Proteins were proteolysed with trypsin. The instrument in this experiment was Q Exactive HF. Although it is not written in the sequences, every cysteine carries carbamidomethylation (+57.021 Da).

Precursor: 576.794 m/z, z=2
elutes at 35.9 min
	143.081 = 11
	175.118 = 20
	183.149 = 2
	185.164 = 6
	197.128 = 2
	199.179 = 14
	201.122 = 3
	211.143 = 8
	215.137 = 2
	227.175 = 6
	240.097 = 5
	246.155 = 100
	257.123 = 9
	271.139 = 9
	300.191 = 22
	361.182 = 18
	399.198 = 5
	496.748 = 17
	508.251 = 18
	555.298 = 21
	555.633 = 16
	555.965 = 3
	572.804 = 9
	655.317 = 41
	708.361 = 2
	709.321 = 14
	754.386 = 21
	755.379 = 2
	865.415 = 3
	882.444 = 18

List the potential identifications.
AAQQVFFDAR (prob. 99%)

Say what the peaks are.
b2 143.081, y1 175.118, y2 246.155, QQ internal 257.123, b3 271.139, y3 361.182, b4 399.198, y8-H2O^2+ 496.748, y4 508.251, y5 655.317, y6 754.386, y7-NH3 865.415, y7 882.444

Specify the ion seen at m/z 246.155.
m/z 246.155 represents y2, namely the last 2 residues (AR), charge 1+.

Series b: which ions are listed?
b2, b3 and b4.